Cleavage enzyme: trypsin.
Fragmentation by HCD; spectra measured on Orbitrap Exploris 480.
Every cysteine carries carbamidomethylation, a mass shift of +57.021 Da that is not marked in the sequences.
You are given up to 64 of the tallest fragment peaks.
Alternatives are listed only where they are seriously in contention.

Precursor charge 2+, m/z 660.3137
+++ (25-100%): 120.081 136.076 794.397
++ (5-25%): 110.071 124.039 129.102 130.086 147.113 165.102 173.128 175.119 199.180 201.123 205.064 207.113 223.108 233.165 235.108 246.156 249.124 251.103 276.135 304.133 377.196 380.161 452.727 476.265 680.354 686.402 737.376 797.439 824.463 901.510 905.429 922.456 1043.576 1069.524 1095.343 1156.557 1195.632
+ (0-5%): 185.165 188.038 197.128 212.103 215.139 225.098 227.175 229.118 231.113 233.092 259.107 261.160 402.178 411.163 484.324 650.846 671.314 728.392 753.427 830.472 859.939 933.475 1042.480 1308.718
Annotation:
m/z 120.081: Imm-F
m/z 794.397: y8
m/z 136.076: Imm-Y
m/z 922.456: y9
m/z 175.119: y1
m/z 905.429: y9-NH3
m/z 737.376: y7
m/z 207.113: int SF-CO
m/z 223.108: a2
m/z 251.103: b2
m/z 276.135: int FQ
m/z 1069.524: y10
m/z 1156.557: y11
m/z 235.108: int SF
m/z 380.161: b3-H2O
m/z 377.196: y3
m/z 246.156: y2
m/z 476.265: y4
m/z 680.354: y6
m/z 233.092: b2-H2O
Match: YSFQGGGFVMAR [0.99]
Modified residues: none
Theoretical neutral mass: 1318.6128 Da
Mass error: +0.0 ppm
Explained intensity: 59%
Backbone bonds with an ion: 10 of 11
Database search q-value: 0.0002
Measured neutral mass: 1318.613 Da
Order not shown by the fragments: G7-F8